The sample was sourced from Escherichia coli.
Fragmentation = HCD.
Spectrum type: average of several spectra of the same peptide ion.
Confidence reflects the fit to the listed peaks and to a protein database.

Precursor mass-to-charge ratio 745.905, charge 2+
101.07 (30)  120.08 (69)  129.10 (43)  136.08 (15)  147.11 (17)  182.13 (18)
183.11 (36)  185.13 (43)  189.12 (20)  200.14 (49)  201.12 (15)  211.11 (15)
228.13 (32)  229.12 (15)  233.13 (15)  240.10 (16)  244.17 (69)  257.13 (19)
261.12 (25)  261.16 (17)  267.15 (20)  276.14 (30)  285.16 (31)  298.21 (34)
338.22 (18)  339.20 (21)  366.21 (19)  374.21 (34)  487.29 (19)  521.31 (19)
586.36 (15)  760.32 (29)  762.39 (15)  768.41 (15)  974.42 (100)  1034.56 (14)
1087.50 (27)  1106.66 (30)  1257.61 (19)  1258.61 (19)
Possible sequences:
1) IAIVNMGSLFQQVA (60%)
Assigned peaks: 101.07: imm Q, 120.08: imm F, 185.13: b2+, 189.12: y2+, 298.21: b3+, 768.41: b8-H2O+